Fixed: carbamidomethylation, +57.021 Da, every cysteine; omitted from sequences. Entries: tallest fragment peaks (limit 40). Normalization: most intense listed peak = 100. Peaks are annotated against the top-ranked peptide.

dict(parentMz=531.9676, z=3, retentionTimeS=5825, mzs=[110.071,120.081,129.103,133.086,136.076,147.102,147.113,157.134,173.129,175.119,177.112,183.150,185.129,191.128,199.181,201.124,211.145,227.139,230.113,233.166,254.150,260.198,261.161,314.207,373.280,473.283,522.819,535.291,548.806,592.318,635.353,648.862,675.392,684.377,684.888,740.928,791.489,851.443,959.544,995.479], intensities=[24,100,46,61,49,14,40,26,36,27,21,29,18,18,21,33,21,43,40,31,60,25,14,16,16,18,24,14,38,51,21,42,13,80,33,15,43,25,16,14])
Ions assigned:
y1	147.113
y2	260.198
y3	373.280
y8	959.544
y9++	548.806
y10++	592.318
y11++	648.862
y12++	684.377
y13++	740.928
b2	227.139
b6	635.353
y1-H2O	129.103
H immonium	110.071
Best hit: [Acetyl]-ALAISHEDTQILLK - 99%
Modifications: acetylation on the N-terminus
Monoisotopic mass: 1592.8774 Da
Cleavages seen: 9 of 13
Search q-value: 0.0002
Protein: Probable metalloprotease ARX1 (ARX1, Q03862)
Order taken from the database: E7-I11

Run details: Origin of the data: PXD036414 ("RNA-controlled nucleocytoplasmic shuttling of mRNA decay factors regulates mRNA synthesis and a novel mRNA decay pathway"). Taxon: Saccharomyces cerevisiae. FLAG-tagged Xrn1 interactome affinity purified from yeast, separated by SDS-PAGE, in-gel trypsin digestion, LC-MS/MS on Q Exactive. The sample: treatment: anti-FLAG pull-down (bait Xrn1-FLAG); extract: SDS-PAGE in-gel tryptic digest. Digestion of the proteins employed trypsin. Instrument and fragmentation method: Q Exactive, HCD.